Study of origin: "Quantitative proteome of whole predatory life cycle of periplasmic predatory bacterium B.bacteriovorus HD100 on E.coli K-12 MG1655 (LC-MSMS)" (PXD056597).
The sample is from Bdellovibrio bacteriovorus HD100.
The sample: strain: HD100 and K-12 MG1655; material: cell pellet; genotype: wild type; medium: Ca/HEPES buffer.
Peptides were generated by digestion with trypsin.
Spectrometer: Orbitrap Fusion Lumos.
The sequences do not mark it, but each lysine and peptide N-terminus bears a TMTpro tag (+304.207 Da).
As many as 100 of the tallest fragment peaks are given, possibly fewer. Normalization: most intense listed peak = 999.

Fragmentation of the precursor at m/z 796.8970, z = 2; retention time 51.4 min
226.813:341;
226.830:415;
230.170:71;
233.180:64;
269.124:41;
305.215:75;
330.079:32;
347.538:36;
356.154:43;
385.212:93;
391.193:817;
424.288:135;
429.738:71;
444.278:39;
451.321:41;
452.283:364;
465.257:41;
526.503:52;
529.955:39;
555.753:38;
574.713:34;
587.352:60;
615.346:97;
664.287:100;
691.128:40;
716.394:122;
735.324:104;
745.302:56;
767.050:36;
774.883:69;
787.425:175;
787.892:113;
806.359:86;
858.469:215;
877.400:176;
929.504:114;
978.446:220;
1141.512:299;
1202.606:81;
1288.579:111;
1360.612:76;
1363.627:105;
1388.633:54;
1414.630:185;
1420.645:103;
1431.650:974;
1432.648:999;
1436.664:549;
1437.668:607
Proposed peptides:
#1 FYTAAAGTDSER, very high
Monoisotopic mass: 1591.7803 Da | Intensity explained: 38% | Bond coverage: 7 of 11 | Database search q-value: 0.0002 | Protein match: Cell wall surface anchor family protein (Bd1334, Q6MNC5) | Residues: 834-845
What each peak is:
391.193 y3
664.287 y6
735.324 y7
806.359 y8
877.400 y9
978.446 y10
1141.512 y11
452.283 b1
615.346 b2
716.394 b3
787.425 b4
858.469 b5
929.504 b6
1202.606 b9
424.288 a1
587.352 a2
787.892 p-H2O^2
305.215 whole tag